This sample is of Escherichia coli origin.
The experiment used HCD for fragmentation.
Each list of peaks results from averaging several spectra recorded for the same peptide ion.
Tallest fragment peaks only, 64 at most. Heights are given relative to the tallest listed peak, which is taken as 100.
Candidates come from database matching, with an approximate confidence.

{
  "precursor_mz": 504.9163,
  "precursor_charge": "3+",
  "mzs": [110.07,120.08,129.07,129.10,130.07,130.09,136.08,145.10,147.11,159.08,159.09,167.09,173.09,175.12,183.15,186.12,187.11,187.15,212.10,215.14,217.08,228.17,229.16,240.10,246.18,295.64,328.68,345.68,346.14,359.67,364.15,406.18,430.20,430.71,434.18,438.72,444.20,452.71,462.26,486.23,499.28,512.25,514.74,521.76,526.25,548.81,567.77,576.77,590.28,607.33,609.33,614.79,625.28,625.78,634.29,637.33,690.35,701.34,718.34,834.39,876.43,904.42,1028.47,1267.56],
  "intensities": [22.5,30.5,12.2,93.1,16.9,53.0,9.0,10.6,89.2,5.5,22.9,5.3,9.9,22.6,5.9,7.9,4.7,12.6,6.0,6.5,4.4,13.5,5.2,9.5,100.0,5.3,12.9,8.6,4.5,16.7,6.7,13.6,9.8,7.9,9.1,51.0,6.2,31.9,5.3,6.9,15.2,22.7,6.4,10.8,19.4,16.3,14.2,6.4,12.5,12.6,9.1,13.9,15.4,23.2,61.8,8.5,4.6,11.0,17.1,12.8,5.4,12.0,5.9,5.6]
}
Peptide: Q[Gln->pyro-Glu]QGHRQWFTDVK
Estimated probability: 0.99
Alternative assignments: none
Monoisotopic mass: 1511.7270 Da
Intensity explained: 68%
Residues the ladder does not order: Q1-Q2, G3-H4
Annotation: 110.07 immonium H | 120.08 immonium F | 129.10 y1-H2O | 130.09 y1-NH3 | 147.11 y1 | 159.09 immonium W | 212.10 a2 | 217.08 int TD | 228.17 y2-H2O | 229.16 y2-NH3 | 240.10 b2 | 246.18 y2 | 295.64 b5²⁺ | 346.14 int FTD-H2O | 359.67 b6²⁺ | 364.15 int FTD | 406.18 a4 | 434.18 b4 | 444.20 b7-NH3²⁺ | 452.71 b7²⁺ | 462.26 y4 | 526.25 b8²⁺ | 567.77 b9-H2O²⁺ | 576.77 b9²⁺ | 590.28 b5 | 609.33 y5 | 625.28 b10-H2O²⁺ | 625.78 b10-NH3²⁺ | 634.29 b10²⁺ | 637.33 y10²⁺ | 690.35 a6 | 718.34 b6 | 876.43 a7 | 904.42 b7 | 1267.56 b10